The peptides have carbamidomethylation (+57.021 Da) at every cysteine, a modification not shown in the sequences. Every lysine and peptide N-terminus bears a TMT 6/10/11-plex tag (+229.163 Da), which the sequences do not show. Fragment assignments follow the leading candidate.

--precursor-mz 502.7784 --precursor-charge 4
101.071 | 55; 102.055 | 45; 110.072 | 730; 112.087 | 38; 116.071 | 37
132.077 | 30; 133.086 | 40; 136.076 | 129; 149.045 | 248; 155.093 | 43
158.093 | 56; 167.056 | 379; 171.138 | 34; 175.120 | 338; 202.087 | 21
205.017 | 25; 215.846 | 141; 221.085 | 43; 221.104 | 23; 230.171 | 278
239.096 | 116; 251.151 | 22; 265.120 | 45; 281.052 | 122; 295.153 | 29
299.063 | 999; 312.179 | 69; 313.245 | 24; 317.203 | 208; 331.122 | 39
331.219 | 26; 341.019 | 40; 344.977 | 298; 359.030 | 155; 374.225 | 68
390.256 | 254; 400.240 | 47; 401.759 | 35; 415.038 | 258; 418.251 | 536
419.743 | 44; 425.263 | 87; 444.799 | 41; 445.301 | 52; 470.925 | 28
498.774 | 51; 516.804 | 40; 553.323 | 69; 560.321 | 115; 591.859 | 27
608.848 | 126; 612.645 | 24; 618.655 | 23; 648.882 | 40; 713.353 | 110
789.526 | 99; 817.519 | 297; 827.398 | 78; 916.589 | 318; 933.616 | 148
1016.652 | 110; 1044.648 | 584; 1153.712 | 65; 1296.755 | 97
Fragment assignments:
y1	175.120
y2	312.179
y3	425.263
y4	553.323
y5	713.353
y6	827.398
b1	331.219
b3	817.519
b4	916.589
b5	1044.648
y1-NH3	158.093
y2-NH3	295.153
a3	789.526
a5	1016.652
immonium Q	101.071
immonium E	102.055
immonium H	110.072
immonium R-NH3	112.087
tag ion	230.171
Peptide call: TKEVQHNCQLHR [almost certain, 99%]
Modifications: only the fixed ones; Formula: C79[13C]8H144N26[15N]2O24S; Calculated monoisotopic mass: 2007.0838 Da; Backbone bonds with an ion: 10 of 11; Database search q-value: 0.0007; Protein: PTB domain-containing engulfment adapter protein 1 (GULP1, Q9UBP9); Position in protein: 86-97; Residues whose order the peaks leave open: K2-E3

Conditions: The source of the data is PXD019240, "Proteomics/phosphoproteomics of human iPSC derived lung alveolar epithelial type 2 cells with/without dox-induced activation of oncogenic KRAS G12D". The material is from Homo sapiens. Sample conditions: strain: iPSC line with NKX2-1 GFP and SFTPC tdTomato reporters; material: iPSC-derived alveolar epithelial type 2 cells; genotype: doxycycline-inducible KRAS G12D in AAVS1; extract: whole proteome; tmt mix: doxycycline vs vehicle. The proteins underwent trypsin digestion. Source instrument: Q Exactive HF-X. Peaks come from MaxQuant's processed lists, in which most multiply charged fragments are given as 1+.